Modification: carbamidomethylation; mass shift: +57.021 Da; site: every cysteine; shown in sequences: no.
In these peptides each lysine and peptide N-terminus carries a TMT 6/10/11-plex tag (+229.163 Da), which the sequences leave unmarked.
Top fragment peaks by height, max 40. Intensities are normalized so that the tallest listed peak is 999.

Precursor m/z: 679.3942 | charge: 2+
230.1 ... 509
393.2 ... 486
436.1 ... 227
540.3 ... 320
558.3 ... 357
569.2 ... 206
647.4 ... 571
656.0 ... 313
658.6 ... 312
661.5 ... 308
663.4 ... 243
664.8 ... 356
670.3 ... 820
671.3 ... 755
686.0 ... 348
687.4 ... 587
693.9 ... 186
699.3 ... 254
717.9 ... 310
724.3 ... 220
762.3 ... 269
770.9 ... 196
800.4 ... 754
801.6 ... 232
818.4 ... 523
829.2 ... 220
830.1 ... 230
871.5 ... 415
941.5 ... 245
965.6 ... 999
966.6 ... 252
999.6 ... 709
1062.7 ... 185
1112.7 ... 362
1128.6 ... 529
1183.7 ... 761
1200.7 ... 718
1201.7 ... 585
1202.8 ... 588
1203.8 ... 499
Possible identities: {"YFFLAQLAR": "very strong"}
Bond coverage: 8 of 8 | Source protein: Integral membrane protein 2C (ITM2C, Q9NQX7) | Stretches of unproven order: none
Assignments:
m/z 558.3: y_5
m/z 818.4: y_7
m/z 965.6: y_8
m/z 393.2: b_1
m/z 540.3: b_2
m/z 687.4: b_3
m/z 800.4: b_4
m/z 871.5: b_5
m/z 999.6: b_6
m/z 1112.7: b_7
m/z 1183.7: b_8
m/z 670.3: p-18^2
m/z 966.6: y_8 M+1

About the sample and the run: The sample is from Homo sapiens. Proteins were subjected to digestion with trypsin. Instrument: Orbitrap Fusion (fragmentation by CID). MS2 resolution: low (0.5 m/z tolerance).